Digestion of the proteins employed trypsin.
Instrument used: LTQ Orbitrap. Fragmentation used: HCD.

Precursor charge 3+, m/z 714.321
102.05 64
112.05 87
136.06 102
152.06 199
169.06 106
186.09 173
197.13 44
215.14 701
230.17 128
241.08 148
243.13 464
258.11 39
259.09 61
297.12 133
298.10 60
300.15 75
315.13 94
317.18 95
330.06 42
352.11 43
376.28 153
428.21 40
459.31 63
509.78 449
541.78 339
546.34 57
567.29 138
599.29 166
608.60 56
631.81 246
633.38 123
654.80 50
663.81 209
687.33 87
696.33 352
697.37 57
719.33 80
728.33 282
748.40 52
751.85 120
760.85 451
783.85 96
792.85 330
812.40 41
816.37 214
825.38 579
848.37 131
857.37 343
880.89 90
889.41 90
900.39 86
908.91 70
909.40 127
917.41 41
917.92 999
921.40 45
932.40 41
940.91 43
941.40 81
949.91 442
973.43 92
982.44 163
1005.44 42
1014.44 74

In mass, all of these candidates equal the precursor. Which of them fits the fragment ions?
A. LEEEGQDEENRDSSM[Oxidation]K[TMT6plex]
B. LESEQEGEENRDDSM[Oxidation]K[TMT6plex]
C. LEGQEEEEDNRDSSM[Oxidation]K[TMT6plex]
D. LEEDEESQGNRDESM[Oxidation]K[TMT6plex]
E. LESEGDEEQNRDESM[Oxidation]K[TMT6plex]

Which one? C, LEGQEEEEDNRDSSM[Oxidation]K[TMT6plex].

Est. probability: 99%
Assigned peaks: 102.05 is immonium E, 186.09 is internal-GQ, 215.14 is a2, 230.17 is whole tag, 241.08 is internal-EE-H2O, 243.13 is b2, 258.11 is internal-QE, 259.09 is internal-EE, 297.12 is internal-EGQ-H2O, 300.15 is b3, 315.13 is internal-EGQ, 376.28 is y1, 428.21 is b4, 459.31 is y2-CH4SO, 509.78 is y7-CH4SO++, 541.78 is y7++, 546.34 is y3-CH4SO, 567.29 is y8-CH4SO++, 599.29 is y8++, 631.81 is y9-CH4SO++, 633.38 is y4-CH4SO, 654.80 is y9-H2O++, 663.81 is y9++, 696.33 is y10-CH4SO++, 697.37 is y4, 719.33 is y10-H2O++, 728.33 is y10++, 748.40 is y5-CH4SO, 760.85 is y11-CH4SO++, 783.85 is y11-H2O++, 792.85 is y11++, 812.40 is y5, 825.38 is y12-CH4SO++, 848.37 is y12-H2O++, 857.37 is y12++, 889.41 is y13-CH4SO++, 917.92 is y14-CH4SO++, 921.40 is y13++, 940.91 is y14-H2O++, 941.40 is y14-NH3++, 949.91 is y14++, 982.44 is y15-CH4SO++, 1005.44 is y15-H2O++, 1014.44 is y15++